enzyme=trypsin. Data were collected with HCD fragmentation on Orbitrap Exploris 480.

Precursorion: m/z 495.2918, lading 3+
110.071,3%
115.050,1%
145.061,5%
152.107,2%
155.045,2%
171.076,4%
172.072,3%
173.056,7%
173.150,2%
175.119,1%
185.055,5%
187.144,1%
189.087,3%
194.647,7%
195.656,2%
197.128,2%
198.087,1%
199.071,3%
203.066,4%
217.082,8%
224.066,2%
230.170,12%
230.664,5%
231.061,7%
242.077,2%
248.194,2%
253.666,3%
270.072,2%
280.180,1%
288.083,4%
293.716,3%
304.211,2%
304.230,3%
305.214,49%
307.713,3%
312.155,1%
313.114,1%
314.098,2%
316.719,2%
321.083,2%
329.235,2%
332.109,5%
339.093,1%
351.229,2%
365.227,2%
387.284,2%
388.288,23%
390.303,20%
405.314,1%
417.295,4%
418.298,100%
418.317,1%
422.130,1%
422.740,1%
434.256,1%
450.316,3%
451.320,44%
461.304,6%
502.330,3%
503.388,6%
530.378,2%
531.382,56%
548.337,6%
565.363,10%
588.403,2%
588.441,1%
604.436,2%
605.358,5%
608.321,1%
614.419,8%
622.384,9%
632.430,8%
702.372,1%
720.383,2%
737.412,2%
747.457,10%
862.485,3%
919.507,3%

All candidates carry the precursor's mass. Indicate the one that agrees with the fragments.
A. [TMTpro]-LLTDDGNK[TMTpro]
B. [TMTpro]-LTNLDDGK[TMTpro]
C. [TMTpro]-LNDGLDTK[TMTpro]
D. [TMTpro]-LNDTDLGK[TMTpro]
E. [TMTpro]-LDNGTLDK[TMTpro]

Option A, [TMTpro]-LLTDDGNK[TMTpro].

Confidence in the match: 0.99
Annotated peaks: 145.061 -> int DG-28; 172.072 -> int GN; 173.056 -> int DG; 189.087 -> int TD-28; 199.071 -> int TD-18; 203.066 -> int DD-28; 217.082 -> int TD; 231.061 -> int DD; 288.083 -> int DDG; 305.214 -> whole tag; 314.098 -> int TDD-18; 332.109 -> int TDD; 390.303 -> a1; 418.298 -> b1; 451.320 -> y1; 503.388 -> a2; 531.382 -> b2; 548.337 -> y2-17; 565.363 -> y2; 604.436 -> a3; 605.358 -> y3-17; 614.419 -> b3-18; 622.384 -> y3; 632.430 -> b3; 720.383 -> y4-17; 737.412 -> y4; 747.457 -> b4; 862.485 -> b5; 919.507 -> b6